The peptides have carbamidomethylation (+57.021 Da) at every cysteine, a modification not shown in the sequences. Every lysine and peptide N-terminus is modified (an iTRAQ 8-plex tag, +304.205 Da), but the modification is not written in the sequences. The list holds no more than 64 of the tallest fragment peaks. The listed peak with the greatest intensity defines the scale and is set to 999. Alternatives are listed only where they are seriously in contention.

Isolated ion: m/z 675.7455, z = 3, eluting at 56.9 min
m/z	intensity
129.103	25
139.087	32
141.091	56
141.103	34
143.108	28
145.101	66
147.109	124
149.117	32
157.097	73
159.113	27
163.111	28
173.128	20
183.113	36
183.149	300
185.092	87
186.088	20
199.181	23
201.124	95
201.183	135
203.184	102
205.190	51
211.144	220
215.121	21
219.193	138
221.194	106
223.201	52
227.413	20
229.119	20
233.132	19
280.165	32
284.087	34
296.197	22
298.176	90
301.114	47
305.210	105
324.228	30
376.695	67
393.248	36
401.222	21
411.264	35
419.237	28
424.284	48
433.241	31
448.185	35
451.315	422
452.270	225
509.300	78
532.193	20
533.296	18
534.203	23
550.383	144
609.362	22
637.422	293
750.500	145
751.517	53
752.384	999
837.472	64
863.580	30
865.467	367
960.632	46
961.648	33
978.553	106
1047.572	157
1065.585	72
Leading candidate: FGQDIISPLLSVK, firm, 99%
PTMs: only the fixed ones
Elemental formula: C80[13C]14H157N21[15N]2O25
Theoretical neutral mass: 2024.2131 Da
Share of listed intensity explained: 70%
Source protein: Sec1 family domain-containing protein 1 (SCFD1, A0A452FXC0)
Residues: 50-62
Order taken from the database: F1-G2, Q3-D4
Assigned peaks:
129.103	25	none
139.087	32	none
141.091	56	none
141.103	34	none
143.108	28	none
145.101	66	none
147.109	124	none
149.117	32	none
157.097	73	internal-SP-CO
159.113	27	none
163.111	28	none
173.128	20	internal-IS-CO
183.113	36	internal-IS-H2O
183.149	300	internal-PL-CO
185.092	87	internal-SP
186.088	20	internal-GQ
199.181	23	none
201.124	95	internal-IS
201.183	135	none
203.184	102	none
205.190	51	none
211.144	220	internal-PL
215.121	21	none
219.193	138	none
221.194	106	none
223.201	52	none
227.413	20	none
229.119	20	internal-DI
233.132	19	none
280.165	32	internal-ISP-H2O
284.087	34	none
296.197	22	none
298.176	90	internal-ISP
301.114	47	internal-GQD
305.210	105	cleaved tag
324.228	30	internal-PLL
376.695	67	none
393.248	36	none
401.222	21	none
411.264	35	none
419.237	28	none
424.284	48	a1
433.241	31	none
448.185	35	none
451.315	422	y1
452.270	225	none
509.300	78	b2
532.193	20	none
533.296	18	none
534.203	23	none
550.383	144	y2
609.362	22	a3
637.422	293	y3
750.500	145	y4
751.517	53	none
752.384	999	b4
837.472	64	a5
863.580	30	y5
865.467	367	b5
960.632	46	y6
961.648	33	none
978.553	106	b6
1047.572	157	b7-H2O
1065.585	72	b7

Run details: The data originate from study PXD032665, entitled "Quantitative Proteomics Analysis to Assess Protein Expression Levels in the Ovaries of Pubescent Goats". Sample origin: Capra hircus. Proteolysis was carried out with trypsin. Instrument used: Q Exactive HF.